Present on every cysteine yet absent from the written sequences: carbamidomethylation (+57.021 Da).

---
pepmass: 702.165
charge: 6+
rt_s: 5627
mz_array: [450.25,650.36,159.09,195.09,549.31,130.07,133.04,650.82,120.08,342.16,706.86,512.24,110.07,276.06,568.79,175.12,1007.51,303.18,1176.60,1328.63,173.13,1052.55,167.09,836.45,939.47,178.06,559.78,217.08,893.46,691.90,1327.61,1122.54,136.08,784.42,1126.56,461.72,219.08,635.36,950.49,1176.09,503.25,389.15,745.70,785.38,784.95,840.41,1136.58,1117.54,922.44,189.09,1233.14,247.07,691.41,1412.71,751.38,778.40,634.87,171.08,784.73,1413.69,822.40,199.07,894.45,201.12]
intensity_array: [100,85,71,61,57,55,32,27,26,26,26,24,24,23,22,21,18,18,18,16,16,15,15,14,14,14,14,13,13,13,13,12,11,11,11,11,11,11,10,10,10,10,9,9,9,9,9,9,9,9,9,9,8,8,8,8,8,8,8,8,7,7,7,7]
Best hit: GHFLSGWHTIYLPDCRPLTVLCDMDTDGGGWTVFQR
Reliability: 99%
Runners-up: none
PTMs: only the fixed ones
Bond coverage: 19 of 35
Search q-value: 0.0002
From protein: Ficolin-2 (FCN2, Q15485)
Location: 112-147
Residues whose order the peaks leave open: G1-H2, L4-W7, Y11-L12, P13-T19, L21-T26
Identified fragments: [(110.07, "Imm-H"), (120.08, "Imm-F"), (133.04, "Imm-C(cam)"), (136.08, "Imm-Y"), (159.09, "Imm-W"), (167.09, "a2"), (173.13, "internal LS-CO"), (175.12, "y1"), (189.09, "internal DT-CO"), (195.09, "b2"), (199.07, "internal DT-H2O"), (201.12, "internal LS"), (217.08, "internal DT"), (219.08, "internal DM-CO"), (247.07, "internal DM"), (276.06, "internal DC"), (303.18, "y2"), (342.16, "b3"), (389.15, "internal LCD"), (450.25, "y3"), (461.72, "b8 2+"), (503.25, "b9-H2O 2+"), (512.24, "b9 2+"), (549.31, "y4"), (559.78, "b10-H2O 2+"), (568.79, "b10 2+"), (650.36, "y5"), (706.86, "b12 2+"), (751.38, "b19 3+"), (785.38, "b7"), (836.45, "y6"), (893.46, "y7"), (922.44, "b8"), (950.49, "y8"), (1007.51, "y9"), (1117.54, "b19-H2O 2+"), (1122.54, "y10"), (1126.56, "b19 2+"), (1136.58, "b10"), (1176.09, "b20 2+"), (1176.60, "b20 2+ 13C"), (1412.71, "b12")]

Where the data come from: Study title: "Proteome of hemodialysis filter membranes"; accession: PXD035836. Organism: Homo sapiens. Experimental condition: material: hemodialysis membrane eluate; clinical group: end stage renal disease; treatment: hemodialysis; extract: chaotropic buffer elution; time: day 9; method: Orbitrap Exploris 480 with FAIMS. Cleaved with trypsin. MS/MS fragmentation: HCD.